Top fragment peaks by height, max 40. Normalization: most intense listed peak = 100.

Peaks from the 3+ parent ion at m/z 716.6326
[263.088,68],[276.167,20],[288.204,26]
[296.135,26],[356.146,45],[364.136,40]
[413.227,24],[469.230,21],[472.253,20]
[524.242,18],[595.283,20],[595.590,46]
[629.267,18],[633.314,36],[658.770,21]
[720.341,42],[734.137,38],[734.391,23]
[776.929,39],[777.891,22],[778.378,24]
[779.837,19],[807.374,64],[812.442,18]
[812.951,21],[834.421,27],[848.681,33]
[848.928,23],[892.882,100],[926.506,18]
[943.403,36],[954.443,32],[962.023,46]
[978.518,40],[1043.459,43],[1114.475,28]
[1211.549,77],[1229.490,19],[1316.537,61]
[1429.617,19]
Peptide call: MMTPEEISDC(+57.02)FSSGYHTR, 99%
Elemental formula: C89H134N24O32S3 | Calculated monoisotopic mass: 2146.8758 Da | Mass error: +0.1 ppm | Explained intensity: 53% | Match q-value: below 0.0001 | From protein: Adenylosuccinate lyase (purB, Q1DAL5) | Location: 406-423 | Observed mass: 2146.876 Da
Ion assignments: 263.088: b2 | 276.167: y2 | 356.146: internal-PEE | 364.136: b3 | 413.227: y3 | 469.230: internal-PEEI | 595.590: y15^3 | 633.314: y5 | 658.770: y11^2 | 720.341: y6 | 779.837: y13^2 | 807.374: y7 | 892.882: y15^2 | 943.403: y16^2 | 954.443: y8 | 1114.475: y9 | 1316.537: y11 | 1429.617: y12

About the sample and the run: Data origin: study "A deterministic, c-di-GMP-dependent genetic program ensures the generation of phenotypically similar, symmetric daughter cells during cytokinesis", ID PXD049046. Species sampled: Myxococcus xanthus. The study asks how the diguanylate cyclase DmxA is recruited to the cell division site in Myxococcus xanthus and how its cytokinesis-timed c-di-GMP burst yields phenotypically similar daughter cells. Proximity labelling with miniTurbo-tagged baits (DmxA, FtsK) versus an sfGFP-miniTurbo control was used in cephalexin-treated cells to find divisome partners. Sample details: material: cells; treatment: biotin 100 µM and cephalexin 35 µg/ml; time: 4 h; medium: 1% CTT liquid medium; extract: streptavidin enrichment of biotinylated proteins, on-bead tryptic digest. Proteins were proteolysed with trypsin. How were the spectra acquired? On Orbitrap Exploris 480, using HCD.